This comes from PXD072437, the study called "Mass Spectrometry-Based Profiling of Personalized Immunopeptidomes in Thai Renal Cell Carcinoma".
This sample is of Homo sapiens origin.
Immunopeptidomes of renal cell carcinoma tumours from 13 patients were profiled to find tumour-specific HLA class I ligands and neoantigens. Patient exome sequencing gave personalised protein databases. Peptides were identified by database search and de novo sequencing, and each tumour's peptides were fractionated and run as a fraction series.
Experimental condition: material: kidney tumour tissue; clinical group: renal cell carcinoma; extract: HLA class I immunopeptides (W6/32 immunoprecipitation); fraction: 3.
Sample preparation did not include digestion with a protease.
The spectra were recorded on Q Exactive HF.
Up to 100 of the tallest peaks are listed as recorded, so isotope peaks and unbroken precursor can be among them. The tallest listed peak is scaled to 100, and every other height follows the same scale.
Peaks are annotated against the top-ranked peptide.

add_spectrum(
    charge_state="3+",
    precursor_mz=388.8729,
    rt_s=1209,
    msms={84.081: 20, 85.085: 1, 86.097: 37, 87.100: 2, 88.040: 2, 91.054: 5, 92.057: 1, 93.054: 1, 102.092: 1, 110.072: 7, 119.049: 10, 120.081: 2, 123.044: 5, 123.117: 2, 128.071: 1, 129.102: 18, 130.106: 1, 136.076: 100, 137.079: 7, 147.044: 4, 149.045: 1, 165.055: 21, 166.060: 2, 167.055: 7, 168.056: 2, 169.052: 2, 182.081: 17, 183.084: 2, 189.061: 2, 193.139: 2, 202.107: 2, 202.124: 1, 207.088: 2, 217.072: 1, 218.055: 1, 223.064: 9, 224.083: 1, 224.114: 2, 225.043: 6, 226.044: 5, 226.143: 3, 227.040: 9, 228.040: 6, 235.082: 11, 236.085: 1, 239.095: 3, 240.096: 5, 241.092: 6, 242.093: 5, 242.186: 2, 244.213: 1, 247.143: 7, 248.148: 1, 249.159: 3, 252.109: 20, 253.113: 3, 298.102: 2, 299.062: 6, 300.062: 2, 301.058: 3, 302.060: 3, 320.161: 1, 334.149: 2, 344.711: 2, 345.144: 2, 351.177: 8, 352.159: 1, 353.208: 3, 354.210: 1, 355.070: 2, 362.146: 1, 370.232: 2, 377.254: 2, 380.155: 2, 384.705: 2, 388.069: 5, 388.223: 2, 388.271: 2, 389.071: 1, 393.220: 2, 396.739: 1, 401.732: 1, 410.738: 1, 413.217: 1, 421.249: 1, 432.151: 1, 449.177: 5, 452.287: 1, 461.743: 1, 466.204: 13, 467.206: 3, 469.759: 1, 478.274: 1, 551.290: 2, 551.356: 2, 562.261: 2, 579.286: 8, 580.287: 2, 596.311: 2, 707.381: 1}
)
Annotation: 182.081: y1 +Y; 345.144: y2 +Y; 252.109: b2 +NH; 351.177: b3 +V; 466.204: b4 +D; 579.286: b5 +I; 707.381: b6 +K; 410.738: b7++ +I; 235.082: b2-NH3; 334.149: b3-NH3; 449.177: b4-NH3; 562.261: b5-NH3; 401.732: b7-H2O++; 224.114: a2; 551.290: a5; 242.186: internal IK; 352.159: internal HVD; 84.081: imm(K-NH3); 86.097: imm(L/I); 88.040: imm(D); 110.072: imm(H); 136.076: imm(Y); 85.085: imm(K-NH3) isotope; 87.100: imm(L/I) isotope; 137.079: imm(Y) isotope; 183.084: y1 isotope; 236.085: b2-NH3 isotope; 253.113: b2 isotope; 467.206: b4 isotope; 580.287: b5 isotope
Sequence: NHVDIKIYY, 99%
Mods: none
Molecular formula: C55H81N13O15
Precursor mass error: -0.5 ppm
Matched intensity: 55%
Cleavages seen: 7 of 8
Protein match: Transmembrane 9 superfamily member 2 (TM9SF2, Q99805)
Position in protein: 210-218
Precursor neutral mass: 1163.597 Da